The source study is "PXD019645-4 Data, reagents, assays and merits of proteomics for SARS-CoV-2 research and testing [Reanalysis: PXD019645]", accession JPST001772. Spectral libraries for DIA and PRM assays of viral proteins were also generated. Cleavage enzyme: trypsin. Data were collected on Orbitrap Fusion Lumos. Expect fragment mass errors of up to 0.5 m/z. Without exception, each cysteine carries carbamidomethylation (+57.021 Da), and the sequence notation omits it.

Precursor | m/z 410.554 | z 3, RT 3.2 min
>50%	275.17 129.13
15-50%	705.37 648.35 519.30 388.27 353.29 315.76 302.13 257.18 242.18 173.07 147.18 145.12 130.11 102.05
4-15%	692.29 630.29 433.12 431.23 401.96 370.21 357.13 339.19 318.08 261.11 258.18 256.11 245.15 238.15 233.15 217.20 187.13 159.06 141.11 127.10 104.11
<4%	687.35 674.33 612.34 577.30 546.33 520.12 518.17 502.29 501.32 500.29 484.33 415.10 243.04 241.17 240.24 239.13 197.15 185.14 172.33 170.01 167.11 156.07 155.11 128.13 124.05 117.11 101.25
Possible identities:
#1 EQAALSQANGIK [80%]
Fragment assignments:
147.18	y1
159.06	y3^2
431.23	y4
502.29	y5
630.29	y6
315.76	y6^2
129.13	y1-18
242.18	y2-18
102.05	a1